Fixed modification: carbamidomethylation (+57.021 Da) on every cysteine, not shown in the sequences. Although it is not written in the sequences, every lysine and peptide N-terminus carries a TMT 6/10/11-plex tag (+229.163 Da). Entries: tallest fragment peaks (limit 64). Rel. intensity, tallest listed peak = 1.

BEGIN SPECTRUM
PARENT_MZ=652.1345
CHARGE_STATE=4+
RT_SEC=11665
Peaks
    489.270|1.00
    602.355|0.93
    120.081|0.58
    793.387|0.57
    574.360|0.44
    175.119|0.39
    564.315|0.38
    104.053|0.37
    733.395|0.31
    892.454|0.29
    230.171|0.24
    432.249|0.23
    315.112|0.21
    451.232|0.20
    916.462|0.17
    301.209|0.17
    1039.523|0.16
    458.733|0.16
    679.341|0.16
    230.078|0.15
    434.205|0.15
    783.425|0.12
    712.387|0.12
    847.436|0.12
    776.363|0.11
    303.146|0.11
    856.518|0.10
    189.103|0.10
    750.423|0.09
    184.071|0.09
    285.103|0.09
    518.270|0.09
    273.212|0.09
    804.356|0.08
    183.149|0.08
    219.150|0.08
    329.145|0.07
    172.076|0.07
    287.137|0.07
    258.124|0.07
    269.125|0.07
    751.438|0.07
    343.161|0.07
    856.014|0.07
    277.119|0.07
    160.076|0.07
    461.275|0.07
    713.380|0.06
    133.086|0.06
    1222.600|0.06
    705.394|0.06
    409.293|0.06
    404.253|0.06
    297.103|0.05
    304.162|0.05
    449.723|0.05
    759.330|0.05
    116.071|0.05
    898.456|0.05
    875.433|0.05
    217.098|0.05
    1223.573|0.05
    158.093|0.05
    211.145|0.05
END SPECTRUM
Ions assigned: y1 +R = 175.119 | y2 +E = 304.162 | b4 = 712.387 | b5 +A = 783.425 | y1-NH3 = 158.093 | y2-NH3 = 287.137 | immonium F = 120.081 | whole tag = 230.171
Candidate peptides:
- TFSFAIPLIEKLQGGLQER | 0.60
Precursor neutral mass: 2604.509 Da

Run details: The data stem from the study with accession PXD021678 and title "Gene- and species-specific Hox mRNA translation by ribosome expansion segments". The sample originates from Mus musculus. Experimental condition: strain: C3H/10T1/2; material: cell lysate; extract: 4xS1m aptamer RNA pulldown, RNase A eluate. enzyme=trypsin. Instrument: LTQ Orbitrap Elite, HCD.